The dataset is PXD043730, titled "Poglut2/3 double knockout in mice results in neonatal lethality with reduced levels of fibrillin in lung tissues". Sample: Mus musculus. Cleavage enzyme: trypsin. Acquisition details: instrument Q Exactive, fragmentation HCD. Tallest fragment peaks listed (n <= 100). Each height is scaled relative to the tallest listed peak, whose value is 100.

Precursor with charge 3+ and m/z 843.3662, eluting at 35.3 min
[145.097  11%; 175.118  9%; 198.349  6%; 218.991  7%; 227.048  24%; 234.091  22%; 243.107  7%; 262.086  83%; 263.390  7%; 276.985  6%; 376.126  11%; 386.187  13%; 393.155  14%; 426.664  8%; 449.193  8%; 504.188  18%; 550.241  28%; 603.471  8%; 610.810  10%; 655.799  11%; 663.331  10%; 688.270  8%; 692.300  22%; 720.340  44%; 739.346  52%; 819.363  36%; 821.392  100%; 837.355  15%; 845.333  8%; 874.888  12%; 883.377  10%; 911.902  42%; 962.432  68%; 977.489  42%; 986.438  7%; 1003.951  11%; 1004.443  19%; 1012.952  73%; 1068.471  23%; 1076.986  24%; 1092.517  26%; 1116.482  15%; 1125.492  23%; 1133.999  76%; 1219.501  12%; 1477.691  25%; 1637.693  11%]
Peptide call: TC(cam)NQTTGQC(cam)PC(cam)KDGVTGITC(cam)NR (50%); alternatively TC(cam)NQTTGQC(cam)PC(cam)KDGVTGLTC(cam)NR (50%)
Neutral mass: 2527.077 Da
Ions assigned for the leading candidate:
821.392: y7
262.086: b2
1133.999: y20++
1012.952: y18++
962.432: y17++
739.346: y13++
720.340: y6
977.489: y9
911.902: y16++
819.363: y14++
550.241: y4
1092.517: y10
1477.691: y13
1076.986: y19++
1068.471: y19-NH3++
1125.492: y20-NH3++
234.091: a2
1004.443: y18-NH3++
504.188: b4
837.355: p-H2O+++
386.187: internal-PC(cam)K
874.888: y15-NH3++
376.126: b3
1637.693: y14
1003.951: y18-H2O++
610.810: y11++
883.377: y15++
663.331: y5
175.118: y1
449.193: y3
845.333: b15-H2O++
688.270: b6-H2O
243.107: internal-NQ